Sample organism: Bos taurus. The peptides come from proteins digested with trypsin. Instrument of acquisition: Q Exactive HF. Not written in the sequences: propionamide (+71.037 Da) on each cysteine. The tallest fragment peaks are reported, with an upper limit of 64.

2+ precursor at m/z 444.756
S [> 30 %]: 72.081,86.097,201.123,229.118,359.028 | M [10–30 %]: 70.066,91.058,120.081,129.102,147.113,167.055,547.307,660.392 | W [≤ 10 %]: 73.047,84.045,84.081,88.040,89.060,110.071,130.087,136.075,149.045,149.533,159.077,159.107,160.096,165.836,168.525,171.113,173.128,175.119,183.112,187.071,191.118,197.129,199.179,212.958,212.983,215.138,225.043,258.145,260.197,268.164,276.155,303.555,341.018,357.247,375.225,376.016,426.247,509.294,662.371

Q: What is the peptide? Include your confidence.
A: DLLTAVEK
Assignment confidence: 0.95

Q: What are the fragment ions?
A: a2+ = 201.123, imm. L/I = 86.097, imm. V = 72.081, b2+ = 229.118, y5+ = 547.307, y6+ = 660.392, y1-H2O+ = 129.102, y1+ = 147.113, y2+ = 276.155, imm. K-NH3 = 84.081, y3+ = 375.225, y2-H2O+ = 258.145, a1+ = 88.040, y1-NH3+ = 130.087, imm. E-H2O = 84.045, int(AV) = 171.113, int(LT) = 215.138, int(LT-H2O) = 197.129